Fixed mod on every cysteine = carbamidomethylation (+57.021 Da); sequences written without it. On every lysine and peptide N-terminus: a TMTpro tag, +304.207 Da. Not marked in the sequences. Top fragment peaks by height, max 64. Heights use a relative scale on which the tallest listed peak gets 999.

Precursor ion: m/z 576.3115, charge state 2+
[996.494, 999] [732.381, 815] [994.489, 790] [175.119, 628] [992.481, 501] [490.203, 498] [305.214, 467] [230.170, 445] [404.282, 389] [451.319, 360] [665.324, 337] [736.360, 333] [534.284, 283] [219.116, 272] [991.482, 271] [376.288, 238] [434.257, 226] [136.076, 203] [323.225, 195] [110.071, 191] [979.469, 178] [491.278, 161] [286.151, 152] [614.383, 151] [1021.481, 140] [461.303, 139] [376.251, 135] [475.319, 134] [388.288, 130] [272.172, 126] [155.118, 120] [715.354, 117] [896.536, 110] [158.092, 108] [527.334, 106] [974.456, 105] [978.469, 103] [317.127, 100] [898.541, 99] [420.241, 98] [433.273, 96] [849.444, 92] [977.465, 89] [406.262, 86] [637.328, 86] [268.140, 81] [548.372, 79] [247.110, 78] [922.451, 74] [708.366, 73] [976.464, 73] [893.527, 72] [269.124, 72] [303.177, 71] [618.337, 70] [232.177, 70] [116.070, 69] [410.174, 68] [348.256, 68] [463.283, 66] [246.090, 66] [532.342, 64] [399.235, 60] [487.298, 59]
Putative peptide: DNMALQR (high, 99%)
Calculated mass: 1150.6089 Da; Mass error: -0.4 ppm; Precursor neutral mass: 1150.608 Da
Matched peaks: 732.381 -> y6 | 175.119 -> y1 | 305.214 -> cleaved tag | 665.324 -> b3 | 736.360 -> b4 | 534.284 -> b2 | 286.151 -> y2-NH3 | 715.354 -> y6-NH3 | 158.092 -> y1-NH3 | 317.127 -> internal NMA | 420.241 -> b1 | 849.444 -> b5 | 637.328 -> a3 | 708.366 -> a4 | 303.177 -> y2 | 618.337 -> y5 | 399.235 -> y3-NH3 | 487.298 -> y4

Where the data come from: organism=Mus musculus. Sample details: material: chondrocytes; extract: total protein (unenriched); fraction: 10. Protease used: trypsin. The mass spectrometer used for acquisition was Orbitrap Fusion Lumos.